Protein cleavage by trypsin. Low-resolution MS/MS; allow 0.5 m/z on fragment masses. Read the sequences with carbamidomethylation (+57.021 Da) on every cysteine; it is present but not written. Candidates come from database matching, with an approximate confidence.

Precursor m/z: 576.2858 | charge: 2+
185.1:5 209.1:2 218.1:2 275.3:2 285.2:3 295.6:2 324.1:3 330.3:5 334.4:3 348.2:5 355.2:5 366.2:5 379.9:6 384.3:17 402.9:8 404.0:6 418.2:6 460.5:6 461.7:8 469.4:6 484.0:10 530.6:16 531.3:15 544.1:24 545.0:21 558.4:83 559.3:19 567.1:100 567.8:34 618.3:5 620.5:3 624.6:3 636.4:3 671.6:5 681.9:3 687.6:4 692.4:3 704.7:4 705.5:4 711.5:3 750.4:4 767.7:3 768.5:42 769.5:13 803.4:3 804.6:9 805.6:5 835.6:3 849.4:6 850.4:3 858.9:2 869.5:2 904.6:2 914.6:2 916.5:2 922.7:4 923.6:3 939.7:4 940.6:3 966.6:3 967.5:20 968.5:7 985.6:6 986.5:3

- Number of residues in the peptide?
  9 residues long.

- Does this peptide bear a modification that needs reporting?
  Yes, it carries a heavy SILAC label on R3 and a heavy SILAC label on R9.

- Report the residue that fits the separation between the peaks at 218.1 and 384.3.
  The spacing comes out at 166.2. That corresponds to arginine (R) with a heavy SILAC label, residue mass 166.1.

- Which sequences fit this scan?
  CGR(+10.01)PHSVYR(+10.01) (very strong, 99%)

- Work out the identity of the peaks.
  185.1: y1
348.2: y2
671.6: y5
768.5: y6
218.1: b2
384.3: b3
618.3: b5
705.5: b6
804.6: b7
402.9: b7++
967.5: b8
330.3: y2-H2O
750.4: y6-H2O
366.2: b3-H2O
567.1: p-H2O++
769.5: y6 isotope
805.6: b7 isotope
968.5: b8 isotope